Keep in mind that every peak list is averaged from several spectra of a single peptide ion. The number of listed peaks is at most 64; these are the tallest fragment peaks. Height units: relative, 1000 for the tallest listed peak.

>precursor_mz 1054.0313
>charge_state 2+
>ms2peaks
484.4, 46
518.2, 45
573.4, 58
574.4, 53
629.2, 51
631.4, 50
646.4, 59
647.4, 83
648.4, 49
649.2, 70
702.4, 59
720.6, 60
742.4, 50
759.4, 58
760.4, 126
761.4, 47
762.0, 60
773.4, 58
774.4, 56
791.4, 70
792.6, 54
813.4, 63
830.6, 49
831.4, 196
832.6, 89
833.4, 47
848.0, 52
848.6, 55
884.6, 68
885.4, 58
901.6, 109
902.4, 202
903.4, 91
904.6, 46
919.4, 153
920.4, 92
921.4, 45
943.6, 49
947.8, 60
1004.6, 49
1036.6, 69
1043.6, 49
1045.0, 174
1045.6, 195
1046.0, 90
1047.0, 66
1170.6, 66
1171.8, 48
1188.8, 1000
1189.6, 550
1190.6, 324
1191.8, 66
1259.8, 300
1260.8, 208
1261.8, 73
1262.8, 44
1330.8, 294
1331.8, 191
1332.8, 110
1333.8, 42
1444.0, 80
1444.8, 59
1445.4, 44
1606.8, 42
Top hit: QSGVEYIAAPSGSTADEVVVK
ID confidence: probable
Modified residues: none; Formula: C91H147N23O34; Monoisotopic mass: 2106.0481 Da; Explained intensity: 53%; Bonds covered: 7 of 20
Fragment annotation: 484.4: b5-NH3, 573.4: y5, 646.4: b6-H2O, 647.4: b6-NH3, 760.4: b7-NH3, 761.4: b7-NH3 13C, 830.6: b8-H2O, 831.4: b8-NH3, 832.6: b8-NH3 13C, 848.6: b8, 901.6: b9-H2O, 902.4: b9-NH3, 903.4: b9-NH3 13C, 919.4: b9, 920.4: b9 13C, 947.8: y9, 1004.6: y10, 1045.0: precursor-H2O^2, 1170.6: y12-H2O, 1188.8: y12, 1259.8: y13, 1260.8: y13 13C, 1330.8: y14, 1444.0: y15, 1444.8: y15 13C

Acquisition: Species sampled: Danio rerio. Precursor fragmentation: CID. Low-resolution MS/MS; allow 0.5 m/z on fragment masses.